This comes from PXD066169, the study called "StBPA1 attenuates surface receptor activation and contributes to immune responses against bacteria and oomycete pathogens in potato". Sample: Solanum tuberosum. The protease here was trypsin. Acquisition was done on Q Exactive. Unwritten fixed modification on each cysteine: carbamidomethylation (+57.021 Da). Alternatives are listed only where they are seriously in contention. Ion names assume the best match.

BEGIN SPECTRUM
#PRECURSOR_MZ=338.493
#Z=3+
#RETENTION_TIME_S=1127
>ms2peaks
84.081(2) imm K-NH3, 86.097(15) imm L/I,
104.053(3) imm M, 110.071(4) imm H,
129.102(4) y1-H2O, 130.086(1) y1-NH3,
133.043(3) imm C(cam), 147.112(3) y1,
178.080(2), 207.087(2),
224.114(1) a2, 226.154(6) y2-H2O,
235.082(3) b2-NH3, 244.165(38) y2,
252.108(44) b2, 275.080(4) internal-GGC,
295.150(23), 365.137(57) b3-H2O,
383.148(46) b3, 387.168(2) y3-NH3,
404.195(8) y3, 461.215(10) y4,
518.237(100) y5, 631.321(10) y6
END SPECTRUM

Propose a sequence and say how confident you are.
HNMLGGCPK
Match confidence: secure